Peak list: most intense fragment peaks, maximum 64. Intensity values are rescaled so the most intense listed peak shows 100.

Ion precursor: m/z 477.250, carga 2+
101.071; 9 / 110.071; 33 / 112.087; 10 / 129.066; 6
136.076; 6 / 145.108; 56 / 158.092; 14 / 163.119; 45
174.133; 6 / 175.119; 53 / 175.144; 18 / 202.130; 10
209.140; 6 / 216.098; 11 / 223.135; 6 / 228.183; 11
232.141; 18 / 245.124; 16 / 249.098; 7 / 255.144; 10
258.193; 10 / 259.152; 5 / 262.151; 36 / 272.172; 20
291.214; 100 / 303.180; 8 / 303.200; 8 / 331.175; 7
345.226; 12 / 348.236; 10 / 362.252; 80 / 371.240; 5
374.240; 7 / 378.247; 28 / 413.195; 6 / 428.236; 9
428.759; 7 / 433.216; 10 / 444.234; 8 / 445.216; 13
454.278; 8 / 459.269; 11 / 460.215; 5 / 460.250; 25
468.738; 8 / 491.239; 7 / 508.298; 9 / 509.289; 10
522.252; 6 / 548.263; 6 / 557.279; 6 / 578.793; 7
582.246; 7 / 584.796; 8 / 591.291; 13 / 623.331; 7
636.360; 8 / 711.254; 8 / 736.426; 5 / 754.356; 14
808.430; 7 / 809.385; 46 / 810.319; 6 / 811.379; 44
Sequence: [iTRAQ4plex]-GEAGM[Oxidation]GK[iTRAQ4plex]
Certainty: 65%
Precursor neutral mass: 952.485 Da
Matched peaks: 145.108 -> cleaved tag | 174.133 -> a1 | 202.130 -> b1 | 291.214 -> y1 | 303.180 -> a2 | 331.175 -> b2 | 348.236 -> y2 | 468.738 -> precursor-NH3^2+ | 623.331 -> y5

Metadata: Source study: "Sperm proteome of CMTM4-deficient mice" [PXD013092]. The material is from Mus musculus. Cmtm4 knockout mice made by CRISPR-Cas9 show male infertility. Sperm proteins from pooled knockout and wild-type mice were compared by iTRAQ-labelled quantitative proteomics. Conditions of this sample: material: sperm; itraq mix: Cmtm4 knockout and wild type. The protein sample was treated with trypsin for digestion. MS instrument: Q Exactive.